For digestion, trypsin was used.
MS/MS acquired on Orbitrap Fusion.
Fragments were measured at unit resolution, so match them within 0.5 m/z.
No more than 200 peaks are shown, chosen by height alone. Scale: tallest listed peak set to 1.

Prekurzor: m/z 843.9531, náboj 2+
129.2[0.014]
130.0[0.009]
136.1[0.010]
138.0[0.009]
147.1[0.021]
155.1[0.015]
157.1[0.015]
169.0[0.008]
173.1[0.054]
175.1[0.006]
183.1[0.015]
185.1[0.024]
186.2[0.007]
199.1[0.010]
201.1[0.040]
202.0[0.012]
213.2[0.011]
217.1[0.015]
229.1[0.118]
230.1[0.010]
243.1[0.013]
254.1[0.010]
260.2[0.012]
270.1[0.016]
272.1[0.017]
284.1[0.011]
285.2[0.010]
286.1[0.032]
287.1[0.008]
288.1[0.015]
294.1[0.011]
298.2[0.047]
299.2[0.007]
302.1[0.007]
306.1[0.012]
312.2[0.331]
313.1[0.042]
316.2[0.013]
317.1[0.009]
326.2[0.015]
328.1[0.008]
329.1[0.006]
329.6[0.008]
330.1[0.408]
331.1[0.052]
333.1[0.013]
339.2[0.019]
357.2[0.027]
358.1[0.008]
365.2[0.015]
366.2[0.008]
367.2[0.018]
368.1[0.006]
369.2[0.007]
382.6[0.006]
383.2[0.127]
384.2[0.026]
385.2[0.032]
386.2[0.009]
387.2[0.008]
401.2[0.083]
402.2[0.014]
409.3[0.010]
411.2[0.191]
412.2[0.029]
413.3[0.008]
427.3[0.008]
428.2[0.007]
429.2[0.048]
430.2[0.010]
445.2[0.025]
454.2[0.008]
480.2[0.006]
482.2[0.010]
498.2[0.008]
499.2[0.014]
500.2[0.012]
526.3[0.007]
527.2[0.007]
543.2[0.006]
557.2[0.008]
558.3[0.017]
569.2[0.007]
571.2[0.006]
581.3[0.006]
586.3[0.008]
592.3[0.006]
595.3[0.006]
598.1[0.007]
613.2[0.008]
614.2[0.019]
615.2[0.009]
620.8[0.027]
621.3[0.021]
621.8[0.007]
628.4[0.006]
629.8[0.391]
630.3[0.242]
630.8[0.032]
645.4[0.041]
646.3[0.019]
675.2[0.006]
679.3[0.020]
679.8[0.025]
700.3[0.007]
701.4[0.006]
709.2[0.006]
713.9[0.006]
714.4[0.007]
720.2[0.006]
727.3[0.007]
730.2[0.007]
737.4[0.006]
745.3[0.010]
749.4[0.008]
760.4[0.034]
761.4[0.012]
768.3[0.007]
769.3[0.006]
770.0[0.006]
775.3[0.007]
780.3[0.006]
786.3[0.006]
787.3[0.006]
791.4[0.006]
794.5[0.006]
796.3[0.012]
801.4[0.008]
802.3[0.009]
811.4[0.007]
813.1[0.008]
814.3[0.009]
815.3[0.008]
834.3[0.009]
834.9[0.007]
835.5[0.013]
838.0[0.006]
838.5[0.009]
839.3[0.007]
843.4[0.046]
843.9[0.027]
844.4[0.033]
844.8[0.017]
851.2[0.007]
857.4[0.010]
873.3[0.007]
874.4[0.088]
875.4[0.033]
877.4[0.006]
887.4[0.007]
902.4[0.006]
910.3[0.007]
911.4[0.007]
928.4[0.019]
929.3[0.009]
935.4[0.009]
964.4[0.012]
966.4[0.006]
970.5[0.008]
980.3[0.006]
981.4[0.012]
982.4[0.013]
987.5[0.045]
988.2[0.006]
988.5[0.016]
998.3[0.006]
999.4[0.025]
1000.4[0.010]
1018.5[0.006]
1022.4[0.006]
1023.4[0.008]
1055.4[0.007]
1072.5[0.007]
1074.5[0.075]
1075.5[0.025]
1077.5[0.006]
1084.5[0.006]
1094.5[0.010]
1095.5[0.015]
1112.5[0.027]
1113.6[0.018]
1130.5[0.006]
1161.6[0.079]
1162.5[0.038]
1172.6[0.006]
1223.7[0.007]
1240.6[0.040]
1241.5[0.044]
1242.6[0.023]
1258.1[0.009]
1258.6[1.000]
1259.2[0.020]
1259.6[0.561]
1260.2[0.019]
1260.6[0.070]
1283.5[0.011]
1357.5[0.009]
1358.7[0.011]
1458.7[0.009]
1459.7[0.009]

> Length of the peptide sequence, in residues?
16 residues.

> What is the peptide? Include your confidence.
IDTVPSSLNDSLNALK
Probability: 99%
Competing matches: n/a

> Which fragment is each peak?
147.1 is y1, 201.1 is a2, 229.1 is b2, 312.2 is b3-H2O, 330.1 is b3, 401.2 is a4, 411.2 is b4-H2O, 429.2 is b4, 430.2 is b4 isotope, 445.2 is y4, 620.8 is y12-H2O^2, 629.8 is y12^2, 645.4 is y6, 646.3 is y6 isotope, 679.3 is y13^2, 760.4 is y7, 761.4 is y7 isotope, 874.4 is y8, 875.4 is y8 isotope, 987.5 is y9, 1074.5 is y10, 1075.5 is y10 isotope, 1112.5 is b11-NH3, 1113.6 is b11-NH3 isotope, 1161.6 is y11, 1162.5 is y11 isotope, 1240.6 is y12-H2O, 1241.5 is y12-NH3, 1242.6 is b12, 1258.6 is y12

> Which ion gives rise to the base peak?
The ion y12 gives the peak at m/z 1258.6; it corresponds to the last 12 residues (PSSLNDSLNALK), charge 1+.